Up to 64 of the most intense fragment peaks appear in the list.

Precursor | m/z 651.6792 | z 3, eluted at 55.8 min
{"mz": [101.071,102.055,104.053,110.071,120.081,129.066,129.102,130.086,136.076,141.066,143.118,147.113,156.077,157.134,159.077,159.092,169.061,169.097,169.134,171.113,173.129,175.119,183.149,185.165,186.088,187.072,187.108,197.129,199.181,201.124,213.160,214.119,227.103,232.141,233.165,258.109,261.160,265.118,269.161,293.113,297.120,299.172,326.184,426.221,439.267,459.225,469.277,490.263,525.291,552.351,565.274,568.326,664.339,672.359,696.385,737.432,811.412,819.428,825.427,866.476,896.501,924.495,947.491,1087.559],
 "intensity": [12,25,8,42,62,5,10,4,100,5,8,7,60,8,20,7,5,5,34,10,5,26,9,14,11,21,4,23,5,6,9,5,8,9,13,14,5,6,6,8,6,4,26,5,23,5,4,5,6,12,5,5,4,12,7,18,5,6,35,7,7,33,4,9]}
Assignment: LFLGHGAEVYEGQIIGIH
Confidence: 0.99
Other contenders: -
Modified residues: none | Precursor error: +0.1 ppm | Bonds covered: 12 of 17 | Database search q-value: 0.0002 | Peptide ends: one end was not made by the enzyme
Assignments:
101.071 → Imm-Q
102.055 → Imm-E
110.071 → Imm-H
120.081 → Imm-F
129.066 → internal GA
136.076 → Imm-Y
143.118 → internal LG-CO
156.077 → y1
159.077 → internal EG-CO
169.061 → internal EG-H2O
171.113 → internal LG
186.088 → internal GQ
187.072 → internal EG
233.165 → a2
258.109 → internal GAE
261.160 → b2
265.118 → internal YE-CO
269.161 → y2
293.113 → internal YE
299.172 → internal GQI
326.184 → y3
439.267 → y4
552.351 → y5
568.326 → b5
696.385 → b7
737.432 → y7
825.427 → b8
866.476 → y8
896.501 → a9
924.495 → b9
1087.559 → b10

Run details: Digest: trypsin. The spectra were recorded with HCD fragmentation.